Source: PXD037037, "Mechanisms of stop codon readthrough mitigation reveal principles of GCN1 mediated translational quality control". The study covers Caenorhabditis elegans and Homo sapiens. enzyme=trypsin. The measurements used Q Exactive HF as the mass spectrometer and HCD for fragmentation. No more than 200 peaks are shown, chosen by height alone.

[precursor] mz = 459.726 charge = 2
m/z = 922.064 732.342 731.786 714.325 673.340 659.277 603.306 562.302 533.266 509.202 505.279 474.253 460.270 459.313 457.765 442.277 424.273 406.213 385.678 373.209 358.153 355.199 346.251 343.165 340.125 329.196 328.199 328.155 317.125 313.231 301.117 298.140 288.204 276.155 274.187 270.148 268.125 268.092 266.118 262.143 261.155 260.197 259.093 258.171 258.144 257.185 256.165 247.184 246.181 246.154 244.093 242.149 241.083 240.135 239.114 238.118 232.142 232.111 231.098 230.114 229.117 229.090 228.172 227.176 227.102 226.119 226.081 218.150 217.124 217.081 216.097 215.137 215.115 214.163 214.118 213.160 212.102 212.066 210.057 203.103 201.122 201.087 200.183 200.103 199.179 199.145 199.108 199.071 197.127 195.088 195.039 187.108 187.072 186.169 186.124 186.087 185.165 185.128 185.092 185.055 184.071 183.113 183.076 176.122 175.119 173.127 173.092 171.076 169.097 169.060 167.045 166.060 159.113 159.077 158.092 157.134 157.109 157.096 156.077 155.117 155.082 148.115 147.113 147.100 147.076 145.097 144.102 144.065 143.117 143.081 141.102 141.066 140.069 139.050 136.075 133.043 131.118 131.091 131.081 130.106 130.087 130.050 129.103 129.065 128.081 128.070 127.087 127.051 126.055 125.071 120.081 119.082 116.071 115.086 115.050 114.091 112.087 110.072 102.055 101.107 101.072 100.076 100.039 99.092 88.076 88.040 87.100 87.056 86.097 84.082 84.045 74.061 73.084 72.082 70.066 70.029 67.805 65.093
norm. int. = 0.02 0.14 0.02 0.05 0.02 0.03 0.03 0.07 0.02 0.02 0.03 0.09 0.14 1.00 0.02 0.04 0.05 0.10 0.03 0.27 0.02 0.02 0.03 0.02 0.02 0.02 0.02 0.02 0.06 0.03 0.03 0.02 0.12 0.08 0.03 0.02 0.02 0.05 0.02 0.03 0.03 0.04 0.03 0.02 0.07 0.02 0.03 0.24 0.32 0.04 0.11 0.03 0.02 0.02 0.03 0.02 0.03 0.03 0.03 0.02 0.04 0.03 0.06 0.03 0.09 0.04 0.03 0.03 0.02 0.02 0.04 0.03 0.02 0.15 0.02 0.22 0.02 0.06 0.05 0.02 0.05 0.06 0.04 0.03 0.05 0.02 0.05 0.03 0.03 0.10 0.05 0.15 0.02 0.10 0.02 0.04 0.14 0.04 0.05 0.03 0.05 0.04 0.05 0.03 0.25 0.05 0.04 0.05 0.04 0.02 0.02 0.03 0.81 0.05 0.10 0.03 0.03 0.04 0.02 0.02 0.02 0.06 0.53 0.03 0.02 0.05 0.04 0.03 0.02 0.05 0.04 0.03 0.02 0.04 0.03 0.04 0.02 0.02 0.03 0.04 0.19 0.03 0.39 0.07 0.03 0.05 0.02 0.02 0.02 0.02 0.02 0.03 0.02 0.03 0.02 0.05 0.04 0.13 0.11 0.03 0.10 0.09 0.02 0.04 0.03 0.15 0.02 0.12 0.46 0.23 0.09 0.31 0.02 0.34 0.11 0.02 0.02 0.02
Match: SVEETPEK [0.99]
Molecular formula: C38H63N9O17
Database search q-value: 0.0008
Protein match: KH domain-containing protein akap-1 (akap-1, Q09285)
Taxon: Caenorhabditis elegans
Stretches of unproven order: S1-V2
Peak labels:
147.113	y1
276.155	y2
373.209	y3
474.253	y4
732.342	y6
187.108	b2
129.103	y1-H2O
130.087	y1-NH3
258.144	y2-H2O
355.199	y3-H2O
229.117	y4-NH3++
714.325	y6-H2O
169.097	b2-H2O
298.140	b3-H2O
159.113	a2
70.066	imm P
72.082	imm V
74.061	imm T
84.045	imm E-H2O
84.082	imm K-NH3
101.107	imm K
102.055	imm E
73.084	imm V isotope
130.106	y1-H2O isotope
131.091	y1-NH3 isotope
148.115	y1 isotope